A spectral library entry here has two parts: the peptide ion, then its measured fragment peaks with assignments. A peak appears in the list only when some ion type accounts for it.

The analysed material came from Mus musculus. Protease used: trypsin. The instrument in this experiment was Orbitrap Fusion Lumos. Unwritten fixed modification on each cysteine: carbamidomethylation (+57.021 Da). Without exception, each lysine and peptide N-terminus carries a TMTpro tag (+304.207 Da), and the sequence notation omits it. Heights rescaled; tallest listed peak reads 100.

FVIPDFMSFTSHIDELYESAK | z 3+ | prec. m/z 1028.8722
104.0540	6	imm(M)
110.0716	57	imm(H)
120.0812	28	imm(F)
136.0769	6	imm(Y)
213.0875	11	internal PD
225.0997	9	internal SH
305.2153	12	cleaved tag
360.1562	13	internal PDF
424.2925	12	a1
451.3259	31	y1
452.2824	27	b1
522.3616	13	y2
523.3571	12	a2
551.3535	69	b2
609.3936	24	y3
664.4366	100	b3
738.4312	18	y4
876.5228	30	b5
901.5000	21	y5
971.4759	8	b14^2
1023.5870	13	b6
1258.6724	15	y8
1371.7361	8	y9
Conf.: almost certain, 99%